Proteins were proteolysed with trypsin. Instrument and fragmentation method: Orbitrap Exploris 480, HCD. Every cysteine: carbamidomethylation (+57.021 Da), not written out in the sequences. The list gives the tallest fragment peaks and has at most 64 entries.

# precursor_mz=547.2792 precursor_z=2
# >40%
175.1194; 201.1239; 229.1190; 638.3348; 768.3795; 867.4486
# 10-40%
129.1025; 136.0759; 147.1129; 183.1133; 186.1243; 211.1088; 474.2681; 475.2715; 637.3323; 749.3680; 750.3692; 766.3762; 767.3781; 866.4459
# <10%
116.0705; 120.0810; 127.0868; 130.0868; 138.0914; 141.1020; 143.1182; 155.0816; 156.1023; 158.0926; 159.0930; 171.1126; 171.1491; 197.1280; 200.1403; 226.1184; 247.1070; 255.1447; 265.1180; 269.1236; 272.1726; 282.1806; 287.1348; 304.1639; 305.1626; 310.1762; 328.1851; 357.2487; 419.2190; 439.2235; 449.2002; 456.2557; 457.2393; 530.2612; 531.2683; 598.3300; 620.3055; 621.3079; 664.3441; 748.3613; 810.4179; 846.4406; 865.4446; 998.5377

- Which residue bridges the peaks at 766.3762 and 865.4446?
  With a residue mass of 99.0684, valine (V) matches the gap of 99.0684.

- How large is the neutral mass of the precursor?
  1092.544 Da, obtained as 2 × (m/z − 1.00728).

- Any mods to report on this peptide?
  No, there is none to report.

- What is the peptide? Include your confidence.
  EVVEYGLER (0.99)

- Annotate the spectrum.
  a2 at 201.1239 | b2 at 229.1190 | y1 at 175.1194 | immonium Y at 136.0759 | y5 at 637.3323 | y4 at 474.2681 | y6 at 766.3762 | b2-H2O at 211.1088 | b3-H2O at 310.1762 | y7 at 865.4446 | y1-NH3 at 158.0926 | y2 at 304.1639 | y4-H2O at 456.2557 | y2-NH3 at 287.1348 | y6-H2O at 748.3613 | b3 at 328.1851 | y5-NH3 at 620.3055 | b4-H2O at 439.2235 | y4-NH3 at 457.2393

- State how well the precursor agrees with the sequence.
  The m/z should be 547.2798 in theory, so the error is -1.2 ppm.